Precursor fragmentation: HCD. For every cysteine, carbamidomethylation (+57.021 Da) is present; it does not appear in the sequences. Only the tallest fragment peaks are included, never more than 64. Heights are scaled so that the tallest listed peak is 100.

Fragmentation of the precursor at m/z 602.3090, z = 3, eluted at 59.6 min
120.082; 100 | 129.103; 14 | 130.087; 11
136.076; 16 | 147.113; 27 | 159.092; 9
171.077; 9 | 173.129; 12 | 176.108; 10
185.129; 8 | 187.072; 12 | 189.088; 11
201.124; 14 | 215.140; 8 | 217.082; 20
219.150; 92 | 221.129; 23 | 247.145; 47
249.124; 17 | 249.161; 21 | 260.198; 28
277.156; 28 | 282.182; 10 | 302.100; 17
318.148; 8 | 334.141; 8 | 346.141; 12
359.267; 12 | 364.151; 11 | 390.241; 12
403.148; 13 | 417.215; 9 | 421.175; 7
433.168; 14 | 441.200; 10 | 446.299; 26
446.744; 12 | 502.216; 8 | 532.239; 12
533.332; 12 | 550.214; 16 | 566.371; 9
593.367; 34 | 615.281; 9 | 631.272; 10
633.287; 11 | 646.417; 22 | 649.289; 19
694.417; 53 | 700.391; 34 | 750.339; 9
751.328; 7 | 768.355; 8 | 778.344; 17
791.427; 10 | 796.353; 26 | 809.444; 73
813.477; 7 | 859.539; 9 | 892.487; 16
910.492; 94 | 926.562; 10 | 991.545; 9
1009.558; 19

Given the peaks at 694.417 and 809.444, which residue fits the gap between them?
The match is aspartate (D): gap 115.027, residue mass 115.027.

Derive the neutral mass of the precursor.
The calculation (m/z − 1.00728) × 3 returns 1803.905 Da.

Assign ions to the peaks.
120.082 immonium F | 910.492 y8 | 219.150 a2 | 809.444 y7 | 694.417 y6 | 247.145 b2 | 593.367 y5 | 260.198 y2 | 147.113 y1 | 446.299 y4 | 796.353 b7 | 221.129 internal FT-CO | 217.082 internal TD | 1009.558 y9 | 302.100 internal DGE | 249.124 internal FT | 778.344 b7-H2O | 892.487 y8-H2O | 129.103 y1-H2O | 201.124 internal VT | 403.148 internal TDGE | 359.267 y3 | 346.141 internal FTD-H2O | 173.129 internal VT-CO | 187.072 internal GE | 446.744 y8-H2O++ | 130.087 y1-NH3 | 189.088 internal TD-CO | 364.151 internal FTD | 791.427 y7-H2O | 991.545 y9-H2O | 215.140 y4-NH3++ | 768.355 a7 | 421.175 internal FTDG

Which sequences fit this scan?
- FVFTDGEVTDTFSVIK: 99%

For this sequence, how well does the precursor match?
The expected m/z is 602.3050, making the error +6.7 ppm.